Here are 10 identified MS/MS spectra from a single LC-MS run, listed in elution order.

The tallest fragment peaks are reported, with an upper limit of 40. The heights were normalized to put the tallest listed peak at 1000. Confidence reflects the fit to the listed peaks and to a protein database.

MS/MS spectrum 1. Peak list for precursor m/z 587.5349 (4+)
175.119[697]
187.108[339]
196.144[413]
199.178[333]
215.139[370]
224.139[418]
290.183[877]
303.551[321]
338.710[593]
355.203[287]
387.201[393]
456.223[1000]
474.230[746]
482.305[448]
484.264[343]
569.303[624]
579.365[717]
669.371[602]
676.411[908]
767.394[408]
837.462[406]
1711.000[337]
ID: IVRGDQPAASDSDDDEPPPLPR - 90%
Mass error: +0.7 ppm
Observed mass: 2346.110 Da
Fragment assignments:
y6: 676.411
y5++: 290.183
y5: 579.365
y1: 175.119
b6: 669.371
y6++: 338.710
y4: 482.305
b8: 837.462

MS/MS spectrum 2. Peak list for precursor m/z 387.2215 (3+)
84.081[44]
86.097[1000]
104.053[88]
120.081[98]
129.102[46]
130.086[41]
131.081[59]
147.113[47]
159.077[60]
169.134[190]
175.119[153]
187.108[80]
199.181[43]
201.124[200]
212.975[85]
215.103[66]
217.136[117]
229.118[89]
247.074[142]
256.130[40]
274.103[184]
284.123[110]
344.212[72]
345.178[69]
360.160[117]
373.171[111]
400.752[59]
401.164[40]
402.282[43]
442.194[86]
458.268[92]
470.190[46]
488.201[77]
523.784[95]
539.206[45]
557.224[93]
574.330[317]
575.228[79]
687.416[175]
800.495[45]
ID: IMDLLGDRVK - 99%
Mass error: -0.4 ppm
Observed mass: 1158.643 Da
Fragment assignments:
immonium L/I: 86.097
y5: 574.330
internal DL-CO: 201.124
y6: 687.416
internal MD: 247.074
a2: 217.136
b3: 360.160
y9++: 523.784
y8++: 458.268
internal DL: 229.118
immonium M: 104.053
y6++: 344.212
y7++: 400.752
y1: 147.113
y1-H2O: 129.102
y7: 800.495
immonium K-NH3: 84.081
y3: 402.282
y1-NH3: 130.086

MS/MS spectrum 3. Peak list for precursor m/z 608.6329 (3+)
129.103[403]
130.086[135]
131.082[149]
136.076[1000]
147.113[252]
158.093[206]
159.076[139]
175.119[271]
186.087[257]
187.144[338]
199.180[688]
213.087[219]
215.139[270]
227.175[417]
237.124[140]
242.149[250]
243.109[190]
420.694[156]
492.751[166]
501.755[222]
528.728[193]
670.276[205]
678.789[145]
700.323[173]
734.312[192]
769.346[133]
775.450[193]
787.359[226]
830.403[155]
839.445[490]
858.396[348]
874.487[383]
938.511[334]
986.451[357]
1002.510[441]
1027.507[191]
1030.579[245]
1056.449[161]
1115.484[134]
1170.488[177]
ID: LIIQWNGPESNHMER - 90%
Mass error: -0.9 ppm
Observed mass: 1822.877 Da
Fragment assignments:
a2: 199.180
b2: 227.175
y1: 175.119
y1-NH3: 158.093
y11-NH3++: 670.276
y9++: 528.728
y12-NH3++: 734.312
y10: 1170.488
y9: 1056.449
y11++: 678.789

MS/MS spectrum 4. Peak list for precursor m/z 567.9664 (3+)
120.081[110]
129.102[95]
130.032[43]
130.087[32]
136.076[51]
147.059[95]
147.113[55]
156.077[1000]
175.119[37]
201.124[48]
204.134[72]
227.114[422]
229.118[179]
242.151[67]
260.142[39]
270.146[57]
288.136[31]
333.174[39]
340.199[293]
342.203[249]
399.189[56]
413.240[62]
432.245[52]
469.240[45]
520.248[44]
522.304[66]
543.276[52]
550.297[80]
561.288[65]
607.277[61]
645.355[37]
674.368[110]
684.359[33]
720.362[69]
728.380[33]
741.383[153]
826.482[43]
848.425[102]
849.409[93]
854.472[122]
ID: IREVADGLC(pam)LEVEGK - 99%
Mass error: +0.4 ppm
Observed mass: 1700.877 Da
Fragment assignments:
internal LEV: 342.203
b7: 741.383
b8: 854.472
y6: 674.368
y7: 848.425
y1-H2O: 129.102
y2: 204.134
y5: 561.288
y1: 147.113
y5-H2O: 543.276
y4: 432.245
a8: 826.482
y3: 333.174
b6: 684.359
y1-NH3: 130.087

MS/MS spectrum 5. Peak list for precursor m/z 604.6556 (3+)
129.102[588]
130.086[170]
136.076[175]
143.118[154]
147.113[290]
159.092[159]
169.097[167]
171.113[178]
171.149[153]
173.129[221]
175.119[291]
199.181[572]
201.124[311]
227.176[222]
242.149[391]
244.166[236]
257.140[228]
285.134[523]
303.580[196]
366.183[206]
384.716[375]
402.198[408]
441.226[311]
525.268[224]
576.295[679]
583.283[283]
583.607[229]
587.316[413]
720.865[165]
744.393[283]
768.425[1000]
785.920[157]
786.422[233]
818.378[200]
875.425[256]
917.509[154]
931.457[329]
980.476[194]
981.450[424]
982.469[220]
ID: GLDKETC(pam)LIPAVQEPK - 90%
Mass error: -2.7 ppm
Observed mass: 1810.945 Da
Fragment assignments:
y7: 768.425
y1-H2O: 129.102
y7++: 384.716
b8: 931.457
y1: 147.113
y2: 244.166
b5-H2O: 525.268
b7: 818.378
b2: 171.113
y1-NH3: 130.086
a2: 143.118

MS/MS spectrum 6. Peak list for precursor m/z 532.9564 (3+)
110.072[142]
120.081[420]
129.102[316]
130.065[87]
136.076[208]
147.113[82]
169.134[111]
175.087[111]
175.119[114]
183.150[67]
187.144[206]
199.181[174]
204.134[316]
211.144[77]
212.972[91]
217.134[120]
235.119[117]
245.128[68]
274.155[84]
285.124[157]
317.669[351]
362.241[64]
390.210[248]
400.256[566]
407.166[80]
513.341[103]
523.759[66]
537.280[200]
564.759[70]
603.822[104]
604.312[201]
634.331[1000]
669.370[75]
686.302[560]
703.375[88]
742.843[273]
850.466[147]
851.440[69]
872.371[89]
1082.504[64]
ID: FVKQEAFIPFSAGR - 90%
Mass error: +0.8 ppm
Observed mass: 1595.847 Da
Fragment assignments:
y6: 634.331
immonium F: 120.081
y6++: 317.669
y4: 390.210
y5: 537.280
y1: 175.119
b6: 703.375

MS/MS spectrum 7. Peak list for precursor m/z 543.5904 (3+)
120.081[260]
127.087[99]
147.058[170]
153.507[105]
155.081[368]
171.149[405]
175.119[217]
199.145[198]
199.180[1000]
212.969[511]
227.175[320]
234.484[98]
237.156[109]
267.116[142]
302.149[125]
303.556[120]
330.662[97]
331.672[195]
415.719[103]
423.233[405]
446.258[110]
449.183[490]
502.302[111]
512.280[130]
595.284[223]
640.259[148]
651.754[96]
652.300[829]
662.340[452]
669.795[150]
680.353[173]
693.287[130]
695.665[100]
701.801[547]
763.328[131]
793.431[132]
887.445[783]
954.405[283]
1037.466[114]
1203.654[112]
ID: IIPGFM(ox)C(pam)QGGDFTR - 90%
Mass error: +0.4 ppm
Observed mass: 1627.749 Da
Fragment assignments:
a2: 199.180
y6: 652.300
y12++: 701.801
internal PGFM(ox): 449.183
y3: 423.233
internal PG: 155.081
b2: 227.175
y8: 954.405
immonium F: 120.081
y5: 595.284
y1: 175.119
y12-CH4SO++: 669.795
y7-NH3: 763.328
y12-NH3++: 693.287
internal PGF: 302.149
internal PG-CO: 127.087

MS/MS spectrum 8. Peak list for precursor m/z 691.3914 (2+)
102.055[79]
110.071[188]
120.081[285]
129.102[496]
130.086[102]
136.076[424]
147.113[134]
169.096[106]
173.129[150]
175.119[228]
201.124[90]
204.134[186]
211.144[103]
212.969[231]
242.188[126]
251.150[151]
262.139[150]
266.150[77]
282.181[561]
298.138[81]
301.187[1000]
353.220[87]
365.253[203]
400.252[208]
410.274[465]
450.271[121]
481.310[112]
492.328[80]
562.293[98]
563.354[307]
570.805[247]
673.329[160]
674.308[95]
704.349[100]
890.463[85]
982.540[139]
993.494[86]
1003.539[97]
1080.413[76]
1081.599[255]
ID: KLHLFDIDVPGK - 90%
Mass error: -6.0 ppm
Observed mass: 1380.768 Da
Fragment assignments:
y3: 301.187
y1-H2O: 129.102
immonium F: 120.081
b9: 1081.599
y10++: 570.805
y4: 400.252
immonium H: 110.071
y2: 204.134
internal LH: 251.150
b8: 982.540
y1: 147.113
b2: 242.188
y1-NH3: 130.086
y10-NH3++: 562.293
y9: 1003.539
y8: 890.463
b4: 492.328

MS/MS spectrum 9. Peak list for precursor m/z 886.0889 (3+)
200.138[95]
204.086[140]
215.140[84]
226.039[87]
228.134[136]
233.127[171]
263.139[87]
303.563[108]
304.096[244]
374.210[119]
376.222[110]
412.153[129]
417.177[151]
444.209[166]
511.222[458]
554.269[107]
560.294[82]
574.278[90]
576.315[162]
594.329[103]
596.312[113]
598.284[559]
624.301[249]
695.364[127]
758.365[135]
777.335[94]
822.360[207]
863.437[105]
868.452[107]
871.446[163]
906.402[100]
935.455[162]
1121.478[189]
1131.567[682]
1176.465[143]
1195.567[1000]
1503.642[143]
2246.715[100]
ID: C(pam)ELSSSVQTDINLPYLTM(ox)DASGPK - 90%
Mass error: +1.5 ppm
Observed mass: 2655.245 Da
Fragment assignments:
y11: 1195.567
y11-CH4SO: 1131.567
y11++: 598.284
b2: 304.096
y8: 822.360
b10: 1121.478
internal VQTD: 444.209
y9-CH4SO: 871.446
y9: 935.455
b3: 417.177
y8-CH4SO: 758.365
b7: 777.335
y6: 574.278

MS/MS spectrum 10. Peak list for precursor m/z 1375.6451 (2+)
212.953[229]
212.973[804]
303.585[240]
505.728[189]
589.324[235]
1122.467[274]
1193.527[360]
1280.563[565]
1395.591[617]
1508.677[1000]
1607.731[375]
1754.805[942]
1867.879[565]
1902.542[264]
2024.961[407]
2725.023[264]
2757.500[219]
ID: YYQGSQGVIFVLDSASSEDDLETAR - 90%
Mass error: +1.4 ppm
Observed mass: 2749.276 Da
Fragment assignments:
y14: 1508.677
y16: 1754.805
y13: 1395.591
y12: 1280.563
y17: 1867.879
y15: 1607.731
y11: 1193.527
y5: 589.324

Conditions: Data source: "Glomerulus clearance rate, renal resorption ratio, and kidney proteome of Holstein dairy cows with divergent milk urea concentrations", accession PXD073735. Taxon: Bos taurus. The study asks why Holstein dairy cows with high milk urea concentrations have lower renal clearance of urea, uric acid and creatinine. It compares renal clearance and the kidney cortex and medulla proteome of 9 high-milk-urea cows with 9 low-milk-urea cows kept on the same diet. The sample: strain: German Holstein; material: kidney cortex and medulla; medium: total mixed ration, 15% crude protein. enzyme=trypsin. Spectra were acquired on Q Exactive HF.